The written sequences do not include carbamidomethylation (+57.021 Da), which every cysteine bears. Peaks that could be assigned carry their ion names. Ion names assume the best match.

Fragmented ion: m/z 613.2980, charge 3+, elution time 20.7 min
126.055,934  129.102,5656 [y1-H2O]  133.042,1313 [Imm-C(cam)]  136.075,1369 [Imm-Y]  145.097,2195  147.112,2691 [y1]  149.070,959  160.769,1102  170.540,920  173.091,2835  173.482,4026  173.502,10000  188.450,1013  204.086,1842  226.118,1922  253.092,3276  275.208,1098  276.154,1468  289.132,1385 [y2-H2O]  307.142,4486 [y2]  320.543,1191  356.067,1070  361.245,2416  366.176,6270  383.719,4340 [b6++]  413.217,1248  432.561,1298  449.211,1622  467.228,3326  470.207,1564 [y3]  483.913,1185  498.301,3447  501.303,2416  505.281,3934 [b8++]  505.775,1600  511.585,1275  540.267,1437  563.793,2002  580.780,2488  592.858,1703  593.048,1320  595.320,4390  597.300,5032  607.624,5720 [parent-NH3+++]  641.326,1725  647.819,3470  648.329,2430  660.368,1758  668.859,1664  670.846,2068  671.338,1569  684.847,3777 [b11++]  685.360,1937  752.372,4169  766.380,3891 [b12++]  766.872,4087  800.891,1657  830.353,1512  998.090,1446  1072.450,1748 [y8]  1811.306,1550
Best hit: RRPQLDKDQCAYCK
Match confidence: 0.90
Molecular formula: C75H124N26O24S2
Monoisotopic mass: 1836.8723 Da
Explained intensity: 27%
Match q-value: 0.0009
Order not fixed by the main ion series: R1-D6, K7-D8, Q9-A11

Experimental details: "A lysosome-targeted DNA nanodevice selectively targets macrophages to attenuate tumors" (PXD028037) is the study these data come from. Biological source: Mus musculus. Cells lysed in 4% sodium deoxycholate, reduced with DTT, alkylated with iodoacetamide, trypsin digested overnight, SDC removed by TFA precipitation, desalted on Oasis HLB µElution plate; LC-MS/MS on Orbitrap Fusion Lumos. The sample was digested using trypsin. Spectra were recorded on Orbitrap Fusion Lumos using HCD fragmentation.